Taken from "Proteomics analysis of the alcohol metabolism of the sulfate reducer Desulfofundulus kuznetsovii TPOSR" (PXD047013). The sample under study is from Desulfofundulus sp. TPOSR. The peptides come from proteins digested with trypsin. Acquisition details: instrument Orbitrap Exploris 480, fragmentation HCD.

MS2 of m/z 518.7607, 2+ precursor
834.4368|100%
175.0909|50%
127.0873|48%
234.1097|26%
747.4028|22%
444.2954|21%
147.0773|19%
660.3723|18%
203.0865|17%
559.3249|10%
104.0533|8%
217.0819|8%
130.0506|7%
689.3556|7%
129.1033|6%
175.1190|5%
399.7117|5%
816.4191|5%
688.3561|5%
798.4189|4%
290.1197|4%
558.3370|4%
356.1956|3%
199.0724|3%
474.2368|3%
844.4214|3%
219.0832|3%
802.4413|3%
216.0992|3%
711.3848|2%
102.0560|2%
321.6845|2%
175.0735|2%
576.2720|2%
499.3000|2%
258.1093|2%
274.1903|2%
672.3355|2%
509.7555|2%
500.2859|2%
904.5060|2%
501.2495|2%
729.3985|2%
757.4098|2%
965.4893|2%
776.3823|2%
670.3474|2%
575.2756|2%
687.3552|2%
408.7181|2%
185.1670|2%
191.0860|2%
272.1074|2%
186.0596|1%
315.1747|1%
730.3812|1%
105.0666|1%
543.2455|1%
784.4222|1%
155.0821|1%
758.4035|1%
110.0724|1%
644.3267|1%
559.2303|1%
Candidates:
1. AMSSTDGLVR (0.99)
Modified residues: none
Calculated monoisotopic mass: 1035.5019 Da
Error: +4.8 ppm
Bonds covered: 8 of 9
Precursor neutral mass: 1035.507 Da
Termini: one end was not made by the enzyme
Order taken from the database: G7-L8
Peak labels: y8 at 834.4368, a2 at 175.0909, y7 at 747.4028, y4 at 444.2954, internal-SS-28 at 147.0773, y6 at 660.3723, b2 at 203.0865, y5 at 559.3249, immonium M at 104.0533, internal-TD at 217.0819, y1 at 175.1190, y8-18 at 816.4191, b3 at 290.1197, internal-TD-18 at 199.0724, y9-18^2 at 474.2368, internal-MS at 219.0832, y6-18^2 at 321.6845, internal-SS at 175.0735, y2 at 274.1903, precursor-18^2 at 509.7555, y7-18 at 729.3985, y9 at 965.4893, y8-18^2 at 408.7181, internal-MS-28 at 191.0860, b3-18 at 272.1074, y7-17 at 730.3812